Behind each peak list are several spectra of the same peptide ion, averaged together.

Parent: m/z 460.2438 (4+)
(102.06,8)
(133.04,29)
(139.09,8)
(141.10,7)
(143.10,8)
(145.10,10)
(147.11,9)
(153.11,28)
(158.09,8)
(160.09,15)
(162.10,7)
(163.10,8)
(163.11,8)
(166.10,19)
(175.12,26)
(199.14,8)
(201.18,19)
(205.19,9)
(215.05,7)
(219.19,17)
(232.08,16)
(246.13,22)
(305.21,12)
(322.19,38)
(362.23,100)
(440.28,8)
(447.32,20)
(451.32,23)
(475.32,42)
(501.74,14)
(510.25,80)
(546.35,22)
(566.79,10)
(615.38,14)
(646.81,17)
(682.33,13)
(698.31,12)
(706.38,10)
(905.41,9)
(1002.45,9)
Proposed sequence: [+304.2054]-GIAC[+57.0215]IPGREEEFR, probability 99%
Modified residues: an iTRAQ 8-plex tag on the N-terminus and carbamidomethylation on C4
Molecular formula: C72[13C]7H128N23[15N]O24S
Theoretical neutral mass: 1836.9459 Da
Matched intensity: 66%
Bonds covered: 7 of 12
Order not shown by the fragments: P6-E11
Assigned peaks: 102.06 = E immonium, 133.04 = C(cam) immonium, 158.09 = y_1-NH3, 175.12 = y_1, 232.08 = int. AC[+57.0215], 305.21 = whole tag, 322.19 = y_2, 362.23 = b_1, 447.32 = a_2, 475.32 = b_2, 501.74 = y_8-NH3^2+, 510.25 = y_8^2+, 546.35 = b_3, 566.79 = y_9^2+, 646.81 = y_10^2+, 682.33 = y_11^2+, 698.31 = int. PGREEE, 706.38 = b_4, 905.41 = y_7-NH3, 1002.45 = y_8-NH3

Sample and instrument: The sample was prepared from Escherichia coli. Acquired with HCD fragmentation.